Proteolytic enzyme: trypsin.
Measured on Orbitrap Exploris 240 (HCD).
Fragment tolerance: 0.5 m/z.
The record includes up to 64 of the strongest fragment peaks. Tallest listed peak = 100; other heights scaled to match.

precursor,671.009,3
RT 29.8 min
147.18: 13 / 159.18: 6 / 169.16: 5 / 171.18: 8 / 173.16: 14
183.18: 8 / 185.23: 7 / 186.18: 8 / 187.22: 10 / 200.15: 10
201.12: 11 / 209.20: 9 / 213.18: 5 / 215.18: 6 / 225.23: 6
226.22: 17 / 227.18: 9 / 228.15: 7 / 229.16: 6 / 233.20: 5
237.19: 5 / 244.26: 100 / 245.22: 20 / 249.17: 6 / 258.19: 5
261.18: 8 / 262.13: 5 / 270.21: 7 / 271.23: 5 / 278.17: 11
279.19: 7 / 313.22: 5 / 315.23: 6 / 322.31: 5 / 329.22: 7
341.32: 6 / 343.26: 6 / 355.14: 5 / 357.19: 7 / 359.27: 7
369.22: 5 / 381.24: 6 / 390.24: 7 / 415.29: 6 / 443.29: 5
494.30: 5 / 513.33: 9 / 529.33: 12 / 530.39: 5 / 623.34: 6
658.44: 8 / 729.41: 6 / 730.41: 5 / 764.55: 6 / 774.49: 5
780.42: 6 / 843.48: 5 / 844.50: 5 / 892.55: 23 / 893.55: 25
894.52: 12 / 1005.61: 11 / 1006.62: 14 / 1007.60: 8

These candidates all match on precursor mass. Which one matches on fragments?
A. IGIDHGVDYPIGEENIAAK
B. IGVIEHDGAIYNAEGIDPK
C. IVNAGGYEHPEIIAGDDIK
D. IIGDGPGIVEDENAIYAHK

Option B. Matched b and y ions stand at 4 for A, 14 for B, 4 for C and 6 for D.

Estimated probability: 99%
Assignments:
m/z 147.18: y1
m/z 171.18: b2
m/z 226.22: y2-H2O
m/z 244.26: y2
m/z 270.21: b3
m/z 341.32: y3-H2O
m/z 359.27: y3
m/z 529.33: y5
m/z 530.39: y5 iso1
m/z 658.44: y6
m/z 729.41: y7
m/z 764.55: b7
m/z 843.48: y8
m/z 892.55: b9
m/z 1005.61: b10
m/z 1006.62: y9
m/z 1007.60: y9 iso1